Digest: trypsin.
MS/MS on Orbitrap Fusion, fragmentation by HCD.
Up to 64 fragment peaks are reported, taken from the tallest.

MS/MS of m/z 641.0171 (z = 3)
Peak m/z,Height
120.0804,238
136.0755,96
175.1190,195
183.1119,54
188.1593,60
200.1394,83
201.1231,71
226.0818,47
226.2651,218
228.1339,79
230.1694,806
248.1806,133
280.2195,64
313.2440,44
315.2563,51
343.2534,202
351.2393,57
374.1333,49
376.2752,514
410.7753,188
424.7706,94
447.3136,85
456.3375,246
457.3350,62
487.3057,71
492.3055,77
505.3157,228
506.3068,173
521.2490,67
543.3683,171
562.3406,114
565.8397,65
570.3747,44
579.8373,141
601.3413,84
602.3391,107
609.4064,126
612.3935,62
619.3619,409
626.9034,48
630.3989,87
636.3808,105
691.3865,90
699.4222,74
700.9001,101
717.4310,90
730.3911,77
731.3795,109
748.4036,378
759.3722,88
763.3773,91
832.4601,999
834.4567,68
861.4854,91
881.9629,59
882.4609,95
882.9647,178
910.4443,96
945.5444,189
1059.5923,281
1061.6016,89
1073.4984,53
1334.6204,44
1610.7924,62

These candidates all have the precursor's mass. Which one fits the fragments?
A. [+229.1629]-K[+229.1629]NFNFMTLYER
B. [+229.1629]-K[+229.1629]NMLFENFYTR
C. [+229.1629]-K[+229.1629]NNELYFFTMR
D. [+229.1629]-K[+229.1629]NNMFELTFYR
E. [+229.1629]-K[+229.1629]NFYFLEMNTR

It's E: [+229.1629]-K[+229.1629]NFYFLEMNTR. b and y ions matched to peaks: 5 for A, 3 for B, 3 for C, 3 for D and 12 for E.

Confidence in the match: 99%
Fragment assignments:
175.12: y1
521.25: y4
763.38: y6
910.44: y7
1073.50: y8
1334.62: y10
351.24: b2++
424.77: b3++
506.31: b4++
579.84: b5++
636.38: b6++
700.90: b7++
120.08: immonium F
136.08: immonium Y
230.17: cleaved tag